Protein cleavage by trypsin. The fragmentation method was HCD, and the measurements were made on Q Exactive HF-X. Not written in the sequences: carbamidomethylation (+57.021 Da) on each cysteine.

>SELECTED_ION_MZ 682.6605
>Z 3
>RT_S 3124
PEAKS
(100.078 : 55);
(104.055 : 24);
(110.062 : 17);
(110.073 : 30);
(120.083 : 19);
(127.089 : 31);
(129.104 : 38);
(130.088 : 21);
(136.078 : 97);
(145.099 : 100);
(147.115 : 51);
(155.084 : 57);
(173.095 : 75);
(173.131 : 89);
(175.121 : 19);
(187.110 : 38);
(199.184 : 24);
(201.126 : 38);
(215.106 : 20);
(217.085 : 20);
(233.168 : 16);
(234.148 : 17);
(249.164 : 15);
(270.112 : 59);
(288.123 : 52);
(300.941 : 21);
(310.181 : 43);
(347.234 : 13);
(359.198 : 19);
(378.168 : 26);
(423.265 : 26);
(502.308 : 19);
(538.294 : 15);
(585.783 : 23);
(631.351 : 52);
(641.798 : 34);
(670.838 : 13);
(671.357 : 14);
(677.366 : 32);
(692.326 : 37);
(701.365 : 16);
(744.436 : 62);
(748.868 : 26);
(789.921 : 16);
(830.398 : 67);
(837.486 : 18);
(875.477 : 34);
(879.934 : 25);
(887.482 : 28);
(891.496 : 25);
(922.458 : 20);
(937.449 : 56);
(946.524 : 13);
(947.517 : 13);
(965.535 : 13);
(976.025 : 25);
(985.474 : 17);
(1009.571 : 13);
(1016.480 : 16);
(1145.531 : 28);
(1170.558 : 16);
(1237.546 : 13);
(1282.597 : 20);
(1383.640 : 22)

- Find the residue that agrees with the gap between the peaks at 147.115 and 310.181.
  Taking the difference yields 163.066, in agreement with tyrosine (Y), residue mass 163.063.

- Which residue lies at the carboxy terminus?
  It is lysine (K).

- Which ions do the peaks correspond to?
  147.115 = y1 +K; 310.181 = y2 +Y; 423.265 = y3 +L; 538.294 = y4 +D; 701.365 = y5 +Y; 1016.480 = y7 +EW; 1145.531 = y8 +E; 1282.597 = y9 +H; 641.798 = y9++; 1383.640 = y10 +T; 692.326 = y10++; 748.868 = y11++ +L; 830.398 = y12++ +Y; 879.934 = y13++ +V; 937.449 = y14++ +D; 173.095 = b2 +AT; 288.123 = b3 +D; 129.104 = y1-H2O; 130.088 = y1-NH3; 155.084 = b2-H2O; 270.112 = b3-H2O; 145.099 = a2; 187.110 = int(DV-CO); 215.106 = int(DV); 217.085 = int(TD); 378.168 = int(DVY); 110.073 = immonium H; 136.078 = immonium Y

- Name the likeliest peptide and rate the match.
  {"ATDVYLTHEEWYDLYK": "probable, 90%"}

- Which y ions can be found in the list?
  y1, y2, y3, y4, y5, y7, y8, y9, y10, y11, y12, y13 and y14.

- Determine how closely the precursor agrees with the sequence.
  The m/z should be 682.6546 in theory, so the error is +8.7 ppm.

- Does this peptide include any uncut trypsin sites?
  None present.